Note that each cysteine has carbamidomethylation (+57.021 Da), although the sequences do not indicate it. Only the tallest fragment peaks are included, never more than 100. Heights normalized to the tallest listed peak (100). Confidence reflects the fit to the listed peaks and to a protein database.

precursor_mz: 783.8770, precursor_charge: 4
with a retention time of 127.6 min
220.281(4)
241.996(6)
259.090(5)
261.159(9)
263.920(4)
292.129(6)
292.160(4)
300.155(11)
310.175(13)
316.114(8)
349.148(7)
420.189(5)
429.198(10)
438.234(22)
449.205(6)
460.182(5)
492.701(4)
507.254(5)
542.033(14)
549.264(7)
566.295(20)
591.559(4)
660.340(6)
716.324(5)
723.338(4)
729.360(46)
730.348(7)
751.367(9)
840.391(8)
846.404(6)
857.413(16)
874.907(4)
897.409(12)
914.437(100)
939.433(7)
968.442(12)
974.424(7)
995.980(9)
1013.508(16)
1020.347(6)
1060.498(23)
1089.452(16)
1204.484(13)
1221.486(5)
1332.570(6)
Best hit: ALDEEMERDN[+0.9840]KVFILGEEVGQYQGAYK
Reliability: 98%
Not ruled out: none found
Modifications: deamidation on N10; Chemical formula: C137H210N34O48S; Monoisotopic mass: 3131.4757 Da; Precursor mass error: +1.0 ppm; Matched intensity: 80%; Bond coverage: 16 of 26; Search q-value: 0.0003; Order taken from the database: A1-D3, E5-R8, F13-I14, L15-E17, G24-A25, Y26-K27
Peak assignments: 914.437 y(8), 729.360 y(6), 1060.498 b(18)++, 438.234 y(4), 566.295 y(5), 1013.508 y(9), 857.413 y(7), 1089.452 b(9), 1204.484 b(10), 310.175 y(2), 897.409 y(8)-NH3, 300.155 b(3), 429.198 b(4), 995.980 b(17)++, 261.159 internal FI, 840.391 y(7)-NH3, 316.114 internal GEE, 549.264 y(5)-NH3, 974.424 b(8), 349.148 internal GQY, 449.205 y(8)-NH3++, 292.129 internal QY, 846.404 b(14)++, 1332.570 b(11), 420.189 internal QYQ, 259.090 internal EE, 716.324 b(12)++, 507.254 y(9)++

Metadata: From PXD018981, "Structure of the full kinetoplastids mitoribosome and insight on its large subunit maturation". Organisms in this study: Leishmania tarentolae and Trypanosoma cruzi cruzi. Enzymatic digestion was performed using trypsin. The instrument was Q Exactive.